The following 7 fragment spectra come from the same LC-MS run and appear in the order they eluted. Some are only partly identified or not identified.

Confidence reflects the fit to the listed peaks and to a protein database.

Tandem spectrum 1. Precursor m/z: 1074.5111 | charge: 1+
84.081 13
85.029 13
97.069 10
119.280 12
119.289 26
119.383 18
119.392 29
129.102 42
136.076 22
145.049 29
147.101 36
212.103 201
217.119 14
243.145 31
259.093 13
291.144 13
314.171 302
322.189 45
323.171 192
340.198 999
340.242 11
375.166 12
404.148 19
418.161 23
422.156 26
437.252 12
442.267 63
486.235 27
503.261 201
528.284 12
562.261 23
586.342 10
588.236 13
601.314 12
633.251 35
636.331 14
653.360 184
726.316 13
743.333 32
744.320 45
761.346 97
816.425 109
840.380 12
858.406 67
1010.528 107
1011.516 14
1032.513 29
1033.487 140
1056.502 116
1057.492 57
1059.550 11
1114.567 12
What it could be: {"EEYPNKPPT": "firm, 99%"}
Chemical formula: C48H71N11O17; Error: +0.8 ppm; Matched intensity: 68%
Fragment annotation:
217.12  y2 +PT
314.17  y3 +P
442.27  y4 +K
653.36  y6 +PN
816.43  y7 +Y
259.09  b2 +EE
422.16  b3 +Y
633.25  b5 +PN
761.35  b6 +K
858.41  b7 +P
636.33  y6-NH3
743.33  b6-H2O
744.32  b6-NH3
840.38  b7-H2O
1056.50  precursor-H2O
1057.49  precursor-NH3
340.20  int(PNK)
375.17  int(YPN)
437.25  int(PNKP)
503.26  int(YPNK)
84.08  immonium K-NH3
136.08  immonium Y

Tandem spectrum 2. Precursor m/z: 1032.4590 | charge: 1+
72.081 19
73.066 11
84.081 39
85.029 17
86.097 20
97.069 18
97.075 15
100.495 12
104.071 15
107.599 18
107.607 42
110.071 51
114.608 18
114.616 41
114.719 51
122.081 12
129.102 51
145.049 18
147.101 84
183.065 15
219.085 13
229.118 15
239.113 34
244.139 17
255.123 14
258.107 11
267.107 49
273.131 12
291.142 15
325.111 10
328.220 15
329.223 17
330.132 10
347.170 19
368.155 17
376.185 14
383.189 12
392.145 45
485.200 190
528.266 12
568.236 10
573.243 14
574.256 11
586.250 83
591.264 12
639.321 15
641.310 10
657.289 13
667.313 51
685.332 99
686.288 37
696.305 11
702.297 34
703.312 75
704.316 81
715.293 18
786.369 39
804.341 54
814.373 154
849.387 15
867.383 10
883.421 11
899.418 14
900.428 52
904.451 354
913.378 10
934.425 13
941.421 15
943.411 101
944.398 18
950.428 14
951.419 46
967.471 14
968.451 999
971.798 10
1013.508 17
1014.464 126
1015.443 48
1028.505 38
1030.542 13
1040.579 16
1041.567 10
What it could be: {"VEFATHEEA": "firm, 99%"}
Chemical formula: C45H65N11O17; Error: -4.1 ppm; Matched intensity: 27%
Fragment annotation:
485.20  y4
586.25  y5 +T
657.29  y6 +A
804.34  y7 +F
229.12  b2 +VE
376.19  b3 +F
685.33  b6 +ATH
814.37  b7 +E
943.41  b8 +E
330.13  y3-H2O
568.24  y5-H2O
667.31  b6-H2O
1014.46  precursor-H2O
1015.44  precursor-NH3
368.16  int(THE)
72.08  immonium V
110.07  immonium H

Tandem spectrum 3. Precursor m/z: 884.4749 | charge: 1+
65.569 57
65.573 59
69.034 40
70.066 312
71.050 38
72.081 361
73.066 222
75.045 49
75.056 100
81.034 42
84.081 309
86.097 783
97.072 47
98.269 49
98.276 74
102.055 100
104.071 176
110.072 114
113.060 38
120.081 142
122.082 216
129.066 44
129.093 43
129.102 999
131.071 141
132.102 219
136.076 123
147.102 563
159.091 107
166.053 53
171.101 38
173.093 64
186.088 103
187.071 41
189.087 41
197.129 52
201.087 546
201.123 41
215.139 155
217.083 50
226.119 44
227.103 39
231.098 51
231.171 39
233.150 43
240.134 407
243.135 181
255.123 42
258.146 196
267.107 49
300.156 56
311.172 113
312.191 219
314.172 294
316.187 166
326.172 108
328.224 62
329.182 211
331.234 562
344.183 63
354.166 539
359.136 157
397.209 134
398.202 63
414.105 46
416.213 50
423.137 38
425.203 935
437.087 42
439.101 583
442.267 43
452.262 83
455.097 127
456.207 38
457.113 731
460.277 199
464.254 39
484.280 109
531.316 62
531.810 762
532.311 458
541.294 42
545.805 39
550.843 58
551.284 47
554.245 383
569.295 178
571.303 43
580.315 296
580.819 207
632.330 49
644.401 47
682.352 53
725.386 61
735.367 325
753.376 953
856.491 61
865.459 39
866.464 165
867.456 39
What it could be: {"[Gln->pyro-Glu]-QEIAEKAL": "tentative, 50%", "[Gln->pyro-Glu]-QELAEKAL": "tentative, 50%"}
These differ only by I and L, which have the same mass.
Fragment annotation, taking the likeliest candidate:
132.10  y1 +L
331.23  y3 +KA
460.28  y4 +E
531.32  y5 +A
644.40  y6 +I
354.17  b3 +[Gln->pyro-Glu]-QEI
425.20  b4 +A
554.25  b5 +E
753.38  b7 +KA
442.27  y4-H2O
735.37  b7-H2O
326.17  a3
397.21  a4
725.39  a7
866.46  precursor-H2O
311.17  int(AEK-H2O)
314.17  int(EIA)
329.18  int(AEK)
84.08  immonium K-NH3
86.10  immonium L/I
102.06  immonium E

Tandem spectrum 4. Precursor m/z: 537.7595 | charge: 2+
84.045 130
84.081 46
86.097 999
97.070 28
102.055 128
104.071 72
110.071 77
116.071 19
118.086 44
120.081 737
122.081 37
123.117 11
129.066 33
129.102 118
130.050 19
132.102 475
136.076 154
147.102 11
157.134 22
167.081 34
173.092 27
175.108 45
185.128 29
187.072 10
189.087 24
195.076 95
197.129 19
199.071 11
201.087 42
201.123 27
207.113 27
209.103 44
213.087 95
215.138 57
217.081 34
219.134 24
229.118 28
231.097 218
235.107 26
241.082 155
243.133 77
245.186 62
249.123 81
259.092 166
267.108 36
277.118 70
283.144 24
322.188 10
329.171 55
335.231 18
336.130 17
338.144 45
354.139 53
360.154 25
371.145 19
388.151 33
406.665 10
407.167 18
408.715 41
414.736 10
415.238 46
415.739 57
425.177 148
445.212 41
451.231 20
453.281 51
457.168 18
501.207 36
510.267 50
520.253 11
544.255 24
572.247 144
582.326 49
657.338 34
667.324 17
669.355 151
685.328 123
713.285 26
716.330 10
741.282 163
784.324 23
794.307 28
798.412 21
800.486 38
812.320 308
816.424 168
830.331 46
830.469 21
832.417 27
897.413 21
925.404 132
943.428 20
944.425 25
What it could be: {"EEFSEHALL": "firm, 99%"}
Chemical formula: C48H71N11O17; Error: +1.4 ppm; Matched intensity: 70%
Fragment annotation:
132.10  y1 +L
245.19  y2 +L
453.28  y4 +HA
582.33  y5 +E
669.36  y6 +S
816.42  y7 +F
408.72  y7++
259.09  b2 +EE
830.33  b7
798.41  y7-H2O
241.08  b2-H2O
388.15  b3-H2O
741.28  b6-H2O
371.15  b6-H2O++
812.32  b7-H2O
406.67  b7-H2O++
925.40  b8-H2O
102.06  a1
231.10  a2
157.13  int(AL-CO)
185.13  int(AL)
189.09  int(SE-CO)
199.07  int(SE-H2O)
207.11  int(FS-CO)
209.10  int(HA)
217.08  int(SE)
235.11  int(FS)
249.12  int(EF-CO)
267.11  int(EH)
277.12  int(EF)
322.19  int(HAL)
336.13  int(SEH-H2O)
338.14  int(EHA)
354.14  int(SEH)
425.18  int(SEHA)
451.23  int(EHAL)
501.21  int(FSEH)
84.05  immonium E-H2O
86.10  immonium L/I
110.07  immonium H
120.08  immonium F

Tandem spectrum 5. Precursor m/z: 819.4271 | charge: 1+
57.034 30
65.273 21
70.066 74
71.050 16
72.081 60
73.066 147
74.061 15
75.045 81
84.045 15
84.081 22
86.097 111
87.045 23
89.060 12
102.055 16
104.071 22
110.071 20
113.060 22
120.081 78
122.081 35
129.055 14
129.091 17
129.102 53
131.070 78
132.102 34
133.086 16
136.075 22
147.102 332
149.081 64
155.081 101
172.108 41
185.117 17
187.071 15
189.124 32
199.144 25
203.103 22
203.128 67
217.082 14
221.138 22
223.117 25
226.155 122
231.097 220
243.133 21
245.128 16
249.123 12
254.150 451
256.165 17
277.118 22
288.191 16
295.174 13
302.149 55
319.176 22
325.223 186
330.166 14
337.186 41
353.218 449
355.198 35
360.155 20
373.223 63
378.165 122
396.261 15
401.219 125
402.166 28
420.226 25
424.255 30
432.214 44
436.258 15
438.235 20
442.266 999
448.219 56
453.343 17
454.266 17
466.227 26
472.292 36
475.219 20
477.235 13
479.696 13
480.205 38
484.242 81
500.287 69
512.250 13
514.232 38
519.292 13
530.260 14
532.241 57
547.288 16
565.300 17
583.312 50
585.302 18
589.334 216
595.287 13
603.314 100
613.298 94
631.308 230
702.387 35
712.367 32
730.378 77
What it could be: {"TEFPGVVA": "firm, 99%"}
Chemical formula: C38H58N8O12; Error: +2.9 ppm; Matched intensity: 57%
Fragment annotation:
189.12  y2 +VA
288.19  y3 +V
442.27  y5 +PG
589.33  y6 +F
231.10  b2 +TE
378.17  b3 +F
475.22  b4 +P
532.24  b5 +G
631.31  b6 +V
730.38  b7 +V
514.23  b5-H2O
613.30  b6-H2O
712.37  b7-H2O
74.06  a1
203.10  a2
603.31  a6
702.39  a7
254.15  int(PGV)
256.17  int(GVV)
302.15  int(FPG)
353.22  int(PGVV)
401.22  int(FPGV)
70.07  immonium P
72.08  immonium V
84.05  immonium E-H2O
102.06  immonium E
120.08  immonium F

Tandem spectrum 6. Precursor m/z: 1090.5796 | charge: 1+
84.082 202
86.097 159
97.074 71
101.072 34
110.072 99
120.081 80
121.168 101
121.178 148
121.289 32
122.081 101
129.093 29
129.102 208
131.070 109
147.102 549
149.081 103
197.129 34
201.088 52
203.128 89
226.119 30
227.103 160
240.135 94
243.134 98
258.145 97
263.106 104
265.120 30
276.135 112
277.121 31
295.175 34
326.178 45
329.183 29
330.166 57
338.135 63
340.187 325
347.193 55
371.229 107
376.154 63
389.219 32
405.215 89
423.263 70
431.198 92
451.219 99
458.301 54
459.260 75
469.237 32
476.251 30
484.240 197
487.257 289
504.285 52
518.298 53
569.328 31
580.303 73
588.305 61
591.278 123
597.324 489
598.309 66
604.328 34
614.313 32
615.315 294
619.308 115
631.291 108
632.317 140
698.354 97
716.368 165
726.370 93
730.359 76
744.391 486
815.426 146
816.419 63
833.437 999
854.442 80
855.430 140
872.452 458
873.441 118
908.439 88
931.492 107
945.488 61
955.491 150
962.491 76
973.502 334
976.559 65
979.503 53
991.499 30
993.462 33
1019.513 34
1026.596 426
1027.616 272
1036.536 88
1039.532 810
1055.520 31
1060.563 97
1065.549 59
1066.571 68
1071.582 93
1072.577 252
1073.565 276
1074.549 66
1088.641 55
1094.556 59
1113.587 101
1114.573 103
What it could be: {"KEPELFQTV": "firm, 99%"}
Chemical formula: C50H79N11O16; Error: +1.6 ppm; Matched intensity: 44%
Fragment annotation:
347.19  y3 +QTV
833.44  y7
962.49  y8 +E
258.15  b2 +KE
484.24  b4 +PE
597.32  b5 +L
744.39  b6 +F
872.45  b7 +Q
973.50  b8 +T
329.18  y3-H2O
476.25  y4-H2O
815.43  y7-H2O
816.42  y7-NH3
580.30  b5-NH3
854.44  b7-H2O
855.43  b7-NH3
955.49  b8-H2O
569.33  a5
1072.58  precursor-H2O
1073.57  precursor-NH3
340.19  int(PEL)
389.22  int(LFQ)
487.26  int(PELF)
615.32  int(PELFQ)
84.08  immonium K-NH3
86.10  immonium L/I
101.07  immonium Q
120.08  immonium F

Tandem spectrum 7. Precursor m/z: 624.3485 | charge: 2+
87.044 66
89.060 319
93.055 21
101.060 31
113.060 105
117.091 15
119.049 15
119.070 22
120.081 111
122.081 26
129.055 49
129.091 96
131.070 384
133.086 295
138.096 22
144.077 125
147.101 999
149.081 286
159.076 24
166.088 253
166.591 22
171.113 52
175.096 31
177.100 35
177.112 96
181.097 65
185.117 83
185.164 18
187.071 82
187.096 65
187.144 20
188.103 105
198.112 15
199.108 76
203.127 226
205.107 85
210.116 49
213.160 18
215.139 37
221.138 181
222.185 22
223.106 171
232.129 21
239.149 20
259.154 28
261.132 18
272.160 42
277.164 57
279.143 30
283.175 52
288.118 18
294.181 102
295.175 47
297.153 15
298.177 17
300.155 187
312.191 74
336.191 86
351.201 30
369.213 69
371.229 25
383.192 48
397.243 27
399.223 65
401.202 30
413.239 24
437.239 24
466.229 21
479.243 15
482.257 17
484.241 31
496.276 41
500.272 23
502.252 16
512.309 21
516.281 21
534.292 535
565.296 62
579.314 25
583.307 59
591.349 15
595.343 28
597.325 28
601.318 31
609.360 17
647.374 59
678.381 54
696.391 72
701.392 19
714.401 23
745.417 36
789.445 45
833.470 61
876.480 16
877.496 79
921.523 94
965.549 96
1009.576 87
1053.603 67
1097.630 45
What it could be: {"GEIVTTIPTIGF": "firm, 99%"}
Chemical formula: C58H94N12O18; Error: +1.2 ppm; Matched intensity: 28%
Fragment annotation:
166.09  y1 +F
223.11  y2 +G
336.19  y3 +I
437.24  y4 +T
534.29  y5 +P
647.37  y6 +I
187.07  b2 +GE
300.16  b3 +I
399.22  b4 +V
500.27  b5 +T
601.32  b6 +T
714.40  b7 +I
516.28  y5-H2O
482.26  b5-H2O
583.31  b6-H2O
696.39  b7-H2O
159.08  a2
272.16  a3
371.23  a4
294.18  int(TIP-H2O)
312.19  int(TIP)
369.21  int(PTIG)
413.24  int(TTIP)
120.08  immonium F

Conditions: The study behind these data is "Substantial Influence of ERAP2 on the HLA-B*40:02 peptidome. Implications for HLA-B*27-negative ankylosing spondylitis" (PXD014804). The sample was obtained from Homo sapiens. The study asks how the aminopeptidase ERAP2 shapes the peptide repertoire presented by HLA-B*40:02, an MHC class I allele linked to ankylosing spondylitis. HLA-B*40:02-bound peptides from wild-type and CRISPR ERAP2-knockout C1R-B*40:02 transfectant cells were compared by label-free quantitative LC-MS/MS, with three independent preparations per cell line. No enzymatic digestion preceded the measurement of these peptides. Run on Q Exactive, fragmented with HCD.